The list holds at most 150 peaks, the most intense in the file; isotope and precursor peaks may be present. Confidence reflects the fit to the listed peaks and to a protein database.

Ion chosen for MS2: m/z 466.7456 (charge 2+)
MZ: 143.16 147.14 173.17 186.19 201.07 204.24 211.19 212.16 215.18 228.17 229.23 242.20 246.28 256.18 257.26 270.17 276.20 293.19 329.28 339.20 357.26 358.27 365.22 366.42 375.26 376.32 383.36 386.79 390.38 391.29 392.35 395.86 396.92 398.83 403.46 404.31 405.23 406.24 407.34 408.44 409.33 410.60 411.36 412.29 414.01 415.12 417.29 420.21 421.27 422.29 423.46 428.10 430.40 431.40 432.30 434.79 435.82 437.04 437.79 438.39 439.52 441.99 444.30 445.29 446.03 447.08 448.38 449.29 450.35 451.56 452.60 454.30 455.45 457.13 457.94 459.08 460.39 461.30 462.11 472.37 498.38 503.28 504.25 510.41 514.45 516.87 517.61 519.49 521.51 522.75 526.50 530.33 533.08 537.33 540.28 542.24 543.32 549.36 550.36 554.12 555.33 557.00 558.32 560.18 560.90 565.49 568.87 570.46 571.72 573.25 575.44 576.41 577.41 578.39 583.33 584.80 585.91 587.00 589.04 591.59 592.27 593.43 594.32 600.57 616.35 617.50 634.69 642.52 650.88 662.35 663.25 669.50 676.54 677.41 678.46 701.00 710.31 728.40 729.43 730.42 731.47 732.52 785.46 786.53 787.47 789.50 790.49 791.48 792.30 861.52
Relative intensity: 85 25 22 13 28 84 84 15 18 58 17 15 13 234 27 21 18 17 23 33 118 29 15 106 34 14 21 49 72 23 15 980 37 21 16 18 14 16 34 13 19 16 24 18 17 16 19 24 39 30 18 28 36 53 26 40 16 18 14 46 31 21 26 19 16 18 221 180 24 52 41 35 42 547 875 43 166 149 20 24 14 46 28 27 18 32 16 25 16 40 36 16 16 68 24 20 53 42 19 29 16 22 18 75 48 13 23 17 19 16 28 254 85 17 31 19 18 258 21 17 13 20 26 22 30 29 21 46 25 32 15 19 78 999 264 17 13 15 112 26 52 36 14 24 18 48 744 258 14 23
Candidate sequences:
1) AAITN(+0.98)AWGK, 99%
Modifications: deamidation on N5 | Elemental formula: C42H65N11O13 | Theoretical neutral mass: 931.4763 Da | Error: +0.3 ppm | Matched intensity: 55% | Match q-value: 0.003
Annotated peaks:
- y6, 677.41
- y7++, 395.86
- parent-H2O++, 457.94
- y7, 790.49
- y6 iso1, 678.46
- y7 iso1, 791.48
- y5, 576.41
- b3, 256.18
- y4, 461.30
- b4, 357.26
- b7, 729.43
- y5 iso1, 577.41
- b2, 143.16
- y2, 204.24
- y3, 390.38
- b6, 543.32
- b5-H2O, 454.30
- b4 iso1, 358.27
- b7 iso1, 730.42
- y1, 147.14
- b5, 472.37
- b8, 786.53
- y8, 861.52
- y3 iso1, 391.29
- y4 iso1, 462.11

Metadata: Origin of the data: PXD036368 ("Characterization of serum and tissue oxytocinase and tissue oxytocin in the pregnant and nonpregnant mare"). Biological source: Equus caballus. Protease for the digest: trypsin. MS instrument: Orbitrap Fusion. Low-resolution MS/MS; allow 0.5 m/z on fragment masses.